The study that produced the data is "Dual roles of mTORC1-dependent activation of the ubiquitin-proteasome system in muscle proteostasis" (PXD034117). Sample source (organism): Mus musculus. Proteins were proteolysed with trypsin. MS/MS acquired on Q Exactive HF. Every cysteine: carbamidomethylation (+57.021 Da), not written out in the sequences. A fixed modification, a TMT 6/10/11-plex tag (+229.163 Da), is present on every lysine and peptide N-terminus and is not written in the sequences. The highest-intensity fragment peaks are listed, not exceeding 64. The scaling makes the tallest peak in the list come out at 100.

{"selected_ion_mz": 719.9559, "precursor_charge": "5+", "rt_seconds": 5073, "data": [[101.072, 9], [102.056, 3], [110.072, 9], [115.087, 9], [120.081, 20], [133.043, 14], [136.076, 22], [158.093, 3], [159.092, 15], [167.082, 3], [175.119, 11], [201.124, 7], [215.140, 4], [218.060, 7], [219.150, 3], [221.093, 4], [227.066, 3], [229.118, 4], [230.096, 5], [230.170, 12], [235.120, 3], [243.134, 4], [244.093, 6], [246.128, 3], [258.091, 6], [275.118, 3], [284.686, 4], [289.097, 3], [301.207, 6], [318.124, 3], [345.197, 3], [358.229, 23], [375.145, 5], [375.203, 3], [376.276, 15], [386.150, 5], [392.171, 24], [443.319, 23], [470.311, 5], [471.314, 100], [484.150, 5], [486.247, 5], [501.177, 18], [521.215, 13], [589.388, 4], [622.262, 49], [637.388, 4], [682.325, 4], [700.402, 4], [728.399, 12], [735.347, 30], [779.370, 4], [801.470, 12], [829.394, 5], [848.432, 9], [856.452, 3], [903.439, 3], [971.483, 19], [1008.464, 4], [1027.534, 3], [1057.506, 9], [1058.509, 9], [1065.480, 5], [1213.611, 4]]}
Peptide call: AGLPCQDLEFVQFHPTGIYGAGCLITEGCR
Est. probability: 99%
Could also be: -
Modifications: only the fixed ones
Molecular formula: C155[13C]4H244N41[15N]O47S3
Theoretical neutral mass: 3594.7261 Da
Matched intensity: 80%
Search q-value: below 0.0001
From protein: Succinate dehydrogenase [ubiquinone] flavoprotein subunit, mitochondrial (Sdha, Q8K2B3)
Protein positions: 283-312
Interpreted peaks:
471.314 → b3
622.262 → y5
735.347 → y6
392.171 → y3
443.319 → a3
358.229 → b2
136.076 → imm(Y)
120.081 → imm(F)
971.483 → b7
501.177 → internal PCQD
133.043 → imm(C(cam))
521.215 → y4
728.399 → b5
230.170 → intact tag
175.119 → y1
848.432 → y7
101.072 → imm(Q)
110.072 → imm(H)
218.060 → internal GC
201.124 → internal DL-CO
244.093 → internal QD
258.091 → internal PC
301.207 → b1
230.096 → internal PC-CO
386.150 → internal PCQ
1065.480 → y9
375.145 → y3-NH3
221.093 → internal YG
1213.611 → b9
243.134 → internal LE
700.402 → a5
229.118 → internal DL
215.140 → internal IT
1008.464 → y8
102.056 → imm(E)
158.093 → y1-NH3
235.120 → internal HP
318.124 → y2-NH3
289.097 → internal CQ
375.203 → internal FVQ
856.452 → b6